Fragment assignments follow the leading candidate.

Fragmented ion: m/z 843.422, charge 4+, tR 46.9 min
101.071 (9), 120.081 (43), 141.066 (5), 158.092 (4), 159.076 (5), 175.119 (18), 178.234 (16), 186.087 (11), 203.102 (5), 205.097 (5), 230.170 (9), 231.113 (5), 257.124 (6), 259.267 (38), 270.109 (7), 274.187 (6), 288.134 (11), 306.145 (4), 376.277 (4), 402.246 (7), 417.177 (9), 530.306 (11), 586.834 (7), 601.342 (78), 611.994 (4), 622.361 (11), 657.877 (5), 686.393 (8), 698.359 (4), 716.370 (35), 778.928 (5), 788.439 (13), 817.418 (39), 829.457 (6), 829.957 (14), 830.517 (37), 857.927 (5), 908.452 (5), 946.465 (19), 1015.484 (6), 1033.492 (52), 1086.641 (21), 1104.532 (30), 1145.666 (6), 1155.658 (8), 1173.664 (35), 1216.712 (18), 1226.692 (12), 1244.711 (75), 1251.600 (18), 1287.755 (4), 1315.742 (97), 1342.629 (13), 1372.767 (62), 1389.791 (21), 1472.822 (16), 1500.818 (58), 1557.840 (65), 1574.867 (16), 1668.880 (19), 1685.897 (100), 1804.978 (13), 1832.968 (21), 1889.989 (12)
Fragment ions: y1 at 175.12, y2 at 274.19, y3 at 402.25, y4 at 530.31, y5 at 601.34, y6 at 716.37, y7 at 817.42, y8 at 946.47, y9 at 1033.49, y10 at 1104.53, y11 at 1251.60, b3 at 830.52, b5 at 1086.64, b6 at 1173.66, b7 at 1244.71, b8 at 1315.74, b9 at 1372.77, b10 at 1500.82, b11 at 1557.84, b12 at 1685.90, b13 at 1832.97, b14 at 1889.99, y1-NH3 at 158.09, y9-H2O at 1015.48, b6-H2O at 1155.66, b7-H2O at 1226.69, b12-NH3 at 1668.88, a6 at 1145.67, a7 at 1216.71, a10 at 1472.82, a13 at 1804.98, SA-H2O internal at 141.07, SA internal at 159.08, GQ internal at 186.09, FG internal at 205.10, QQ internal at 257.12, FGT-H2O internal at 288.13, FGT internal at 306.15, imm. Q at 101.07, imm. F at 120.08, whole tag at 230.17
Peptide: [TMT6plex]-K[TMT6plex]QN[Deamidated]QQSAAGQGQFGTEFASETN[Deamidated]AQQVR
Match confidence: good, 85%
Could also be: [TMT6plex]-K[TMT6plex]Q[Deamidated]NQQSAAGQGQFGTEFASETN[Deamidated]AQQVR, speculative, 10%
Formula: C136[13C]8H226N40[15N]2O51
Bonds covered: 22 of 26
Protein: Small, acid-soluble spore protein gamma-type (sspE, P07784)
Precursor neutral mass: 3369.659 Da
Order taken from the database: K1-N3, T15-E16

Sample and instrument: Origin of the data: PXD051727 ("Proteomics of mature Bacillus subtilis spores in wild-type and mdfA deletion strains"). The analysed material came from Bacillus subtilis PY79. Experimental condition: strain: PY79; material: mature spores; extract: high pH reversed-phase peptide fraction; fraction: 2. The proteins underwent trypsin digestion. Measurements were performed with Orbitrap Fusion as the instrument.